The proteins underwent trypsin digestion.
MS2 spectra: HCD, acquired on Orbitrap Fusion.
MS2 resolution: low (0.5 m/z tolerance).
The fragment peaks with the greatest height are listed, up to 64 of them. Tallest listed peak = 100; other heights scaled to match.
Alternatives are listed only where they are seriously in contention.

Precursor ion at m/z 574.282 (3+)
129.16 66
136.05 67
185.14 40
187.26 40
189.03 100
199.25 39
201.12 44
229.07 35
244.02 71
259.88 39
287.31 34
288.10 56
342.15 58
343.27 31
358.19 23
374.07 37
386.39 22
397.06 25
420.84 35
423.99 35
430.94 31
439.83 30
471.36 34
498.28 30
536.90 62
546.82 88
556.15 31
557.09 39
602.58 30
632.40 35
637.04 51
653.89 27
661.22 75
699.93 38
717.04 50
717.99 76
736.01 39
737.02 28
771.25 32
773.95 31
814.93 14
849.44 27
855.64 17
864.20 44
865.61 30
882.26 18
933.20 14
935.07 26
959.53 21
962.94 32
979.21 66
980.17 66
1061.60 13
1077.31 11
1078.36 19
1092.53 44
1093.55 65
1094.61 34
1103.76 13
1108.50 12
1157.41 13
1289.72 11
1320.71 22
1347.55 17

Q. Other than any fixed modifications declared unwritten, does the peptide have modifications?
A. No, nothing to report.

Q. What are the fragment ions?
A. b2+ at 189.03, y2+ at 244.02, b3+ at 288.10, y3-NH3+ at 358.19, y9++ at 546.82, y11++ at 661.22, y7+ at 864.20, y8+ at 979.21, y9+ at 1092.53, y11+ at 1320.71

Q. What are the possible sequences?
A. MGVLDLLDEECKMPK [99%]

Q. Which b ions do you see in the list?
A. b2 and b3.